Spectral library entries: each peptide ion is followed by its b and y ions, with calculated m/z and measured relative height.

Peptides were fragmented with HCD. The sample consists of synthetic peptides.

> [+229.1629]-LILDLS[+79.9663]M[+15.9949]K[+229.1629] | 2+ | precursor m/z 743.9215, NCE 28
343.254, 49 (b1); 376.276, 30 (y1); 456.338, 44 (b2); 523.311, 35 (y2); 569.422, 26 (b3);
684.449, 100 (b4); 797.533, 15 (b5); 803.394, 13 (y4); 1144.589, 6 (y7)

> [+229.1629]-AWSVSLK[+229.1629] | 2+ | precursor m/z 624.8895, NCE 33
301.207, 100 (b1); 376.276, 53 (y1); 487.287, 41 (b2); 489.360, 20 (y2); 574.319, 36 (b3);
576.392, 58 (y3); 673.387, 27 (b4); 675.460, 23 (y4); 760.419, 16 (b5); 762.492, 39 (y5);
873.503, 9 (b6); 948.572, 35 (y6)

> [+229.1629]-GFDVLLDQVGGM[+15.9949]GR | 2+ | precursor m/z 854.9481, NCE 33
175.119, 10 (y1); 232.140, 12 (y2); 287.192, 14 (b1); 379.176, 1 (y3); 434.260, 12 (b2);
436.197, 2 (y4); 493.219, 5 (y5); 549.287, 100 (b3); 592.287, 3 (y6); 648.355, 26 (b4);
720.346, 29 (y7); 761.440, 27 (b5); 835.373, 5 (y8); 874.524, 16 (b6); 948.457, 4 (y9);
989.551, 42 (b7); 1061.541, 4 (y10); 1117.609, 8 (b8); 1160.609, 6 (y11); 1216.677, 5 (b9);
1273.699, 2 (b10); 1275.636, 2 (y12); 1330.720, 1 (b11)

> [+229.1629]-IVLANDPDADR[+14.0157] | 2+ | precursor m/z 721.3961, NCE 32
189.135, 30 (y1); 304.162, 1 (y2); 343.254, 27 (b1); 375.199, 35 (y3); 442.323, 23 (b2);
555.407, 16 (b3); 587.278, 100 (y5); 626.444, 9 (b4); 702.305, 1 (y6); 740.487, 5 (b5);
816.348, 3 (y7); 855.514, 62 (b6); 887.385, 7 (y8); 1000.469, 8 (y9); 1067.593, 8 (b8);
1099.538, 12 (y10); 1253.657, 5 (b10)

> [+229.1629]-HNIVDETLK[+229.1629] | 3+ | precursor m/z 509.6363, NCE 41
184.118, 6 (b1++); 241.140, 66 (b2++); 297.682, 18 (b3++); 347.216, 3 (b4++); 367.229, 55 (b1);
376.276, 74 (y1); 404.729, 8 (b5++); 481.272, 100 (b2); 489.360, 43 (y2); 590.407, 26 (y3);
594.356, 33 (b3); 693.424, 7 (b4); 719.450, 13 (y4); 808.451, 13 (b5); 834.477, 23 (y5);
933.545, 4 (y6); 937.494, 3 (b6)

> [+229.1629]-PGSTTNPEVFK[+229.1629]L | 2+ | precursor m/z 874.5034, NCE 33
327.223, 2 (b1); 384.244, 16 (b2); 471.276, 22 (b3); 489.360, 38 (y2); 572.324, 23 (b4);
636.428, 45 (y3); 673.372, 26 (b5); 735.497, 30 (y4); 787.415, 83 (b6); 808.956, 100 (b11++);
864.539, 4 (y5); 884.468, 3 (b7); 961.592, 68 (y6); 1013.510, 27 (b8); 1075.635, 16 (y7);
1112.578, 25 (b9); 1176.683, 12 (y8); 1259.647, 13 (b10); 1277.730, 8 (y9); 1364.762, 5 (y10);
1421.784, 5 (y11)

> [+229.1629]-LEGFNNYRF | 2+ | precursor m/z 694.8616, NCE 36
166.086, 8 (y1); 322.187, 8 (y2); 343.254, 54 (b1); 472.297, 51 (b2); 485.251, 12 (y3);
529.318, 66 (b3); 599.294, 9 (y4); 612.322, 36 (b8++); 676.387, 58 (b4); 713.337, 12 (y5);
790.430, 77 (b5); 860.405, 8 (y6); 904.473, 100 (b6); 917.426, 80 (y7); 1046.469, 70 (y8);
1067.536, 36 (b7)

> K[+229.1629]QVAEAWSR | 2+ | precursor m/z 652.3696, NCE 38
175.119, 98 (y1); 262.151, 15 (y2); 328.718, 28 (b4++); 393.240, 20 (b5++); 428.758, 14 (b6++);
448.230, 9 (y3); 486.324, 59 (b2); 519.267, 100 (y4); 521.798, 7 (b7++); 585.392, 37 (b3);
648.310, 8 (y5); 656.429, 36 (b4); 719.347, 15 (y6); 785.472, 86 (b5); 818.416, 14 (y7);
856.509, 86 (b6); 946.474, 7 (y8); 1042.588, 14 (b7); 1129.620, 25 (b8)

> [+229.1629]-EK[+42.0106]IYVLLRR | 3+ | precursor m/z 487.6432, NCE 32
166.114, 2 (y2++); 175.119, 82 (y1); 222.656, 5 (y3++); 265.163, 23 (b2++); 279.198, 16 (y4++);
321.705, 15 (b3++); 328.732, 16 (y5++); 331.220, 8 (y2); 359.213, 10 (b1); 403.237, 16 (b4++);
410.264, 18 (y6++); 444.304, 28 (y3); 452.771, 7 (b5++); 466.806, 3 (y7++); 509.313, 3 (b6++);
529.318, 73 (b2); 551.858, 20 (y8++); 557.388, 40 (y4); 642.402, 100 (b3); 643.905, 72 (b8++);
656.457, 21 (y5); 805.466, 50 (b4); 819.520, 10 (y6); 904.534, 19 (b5); 1017.618, 7 (b6);
1130.702, 3 (b7)

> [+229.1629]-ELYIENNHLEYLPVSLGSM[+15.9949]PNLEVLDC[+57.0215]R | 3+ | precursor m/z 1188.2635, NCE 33
175.119, 3 (y1); 335.150, 36 (y2); 359.213, 4 (b1); 450.177, 4 (y3); 472.297, 4 (b2);
558.279, 1 (y9++); 563.261, 5 (y4); 621.819, 46 (b8++); 635.360, 7 (b3); 662.329, 7 (y5);
678.361, 28 (b9++); 742.883, 100 (b10++); 748.444, 7 (b4); 791.372, 4 (y6); 824.414, 70 (b11++);
877.487, 7 (b5); 880.956, 29 (b12++); 901.942, 2 (y16++); 904.456, 2 (y7); 929.483, 3 (b13++);
979.017, 3 (b14++); 991.530, 4 (b6); 1022.533, 1 (b15++); 1105.573, 17 (b7); 1107.586, 4 (b17++);
1115.551, 16 (y9); 1242.632, 3 (b8); 1343.652, 5 (y23++); 1349.619, 2 (y11); 1355.716, 2 (b9);
1406.640, 4 (y12); 1519.724, 1 (y13); 1606.756, 2 (y14); 1647.822, 2 (b11); 1802.878, 3 (y16)

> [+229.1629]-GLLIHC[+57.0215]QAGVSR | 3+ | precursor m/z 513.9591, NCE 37
175.119, 14 (y1); 262.151, 5 (y2); 287.192, 4 (b1); 361.219, 2 (y3); 382.255, 18 (b5++);
389.187, 2 (y7++); 400.276, 35 (b2); 418.241, 18 (y4); 457.717, 20 (y8++); 462.270, 9 (b6++);
489.278, 31 (y5); 513.360, 100 (b3); 526.300, 7 (b7++); 561.818, 4 (b8++); 570.801, 1 (y10++);
590.329, 7 (b9++); 617.337, 33 (y6); 626.444, 88 (b4); 627.343, 1 (y11++); 683.379, 2 (b11++);
763.503, 9 (b5); 777.367, 71 (y7); 914.426, 19 (y8); 1027.510, 3 (y9)

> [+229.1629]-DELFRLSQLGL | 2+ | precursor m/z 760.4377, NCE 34
132.102, 11 (y1); 189.123, 30 (y2); 302.207, 19 (y3); 345.197, 87 (b1); 430.266, 5 (y4);
445.750, 39 (b5++); 474.240, 63 (b2); 502.292, 10 (b6++); 545.808, 19 (b7++); 587.324, 70 (b3);
609.838, 100 (b8++); 666.380, 70 (b9++); 694.890, 73 (b10++); 734.392, 42 (b4); 786.483, 6 (y7);
890.493, 8 (b5); 933.552, 22 (y8); 1046.636, 33 (y9); 1090.609, 7 (b7); 1175.678, 59 (y10);
1218.668, 12 (b8)

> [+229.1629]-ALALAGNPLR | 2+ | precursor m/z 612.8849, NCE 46
175.119, 100 (y1); 288.203, 3 (y2); 301.207, 94 (b1); 385.256, 29 (y3); 414.291, 66 (b2);
485.328, 97 (b3); 499.299, 4 (y4); 556.320, 7 (y5); 598.413, 56 (b4); 627.357, 10 (y6);
669.450, 23 (b5); 726.471, 29 (b6); 740.441, 6 (y7); 811.478, 10 (y8); 840.514, 18 (b7);
924.562, 8 (y9)

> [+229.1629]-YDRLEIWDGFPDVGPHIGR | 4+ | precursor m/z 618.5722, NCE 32
175.119, 2 (y1); 232.140, 5 (y2); 241.645, 9 (y4++); 284.156, 2 (y8+++); 290.172, 27 (y5++);
318.682, 31 (y6++); 332.684, 1 (b3++); 345.224, 9 (y3); 368.217, 74 (y7++); 453.748, 4 (b5++);
474.257, 30 (y9++); 482.283, 9 (y4); 508.260, 2 (b2); 510.290, 3 (b6++); 579.336, 22 (y5);
603.329, 4 (b7++); 636.358, 33 (y6); 660.843, 29 (b8++); 664.362, 1 (b3); 689.354, 52 (b9++);
709.688, 2 (b16+++); 735.426, 11 (y7); 762.888, 63 (b10++); 850.453, 9 (y8); 868.928, 100 (b12++);
904.460, 1 (y16++); 918.462, 6 (b13++); 946.973, 9 (b14++); 947.506, 23 (y9); 1019.572, 1 (b6);
1377.700, 1 (b9); 1524.768, 1 (b10)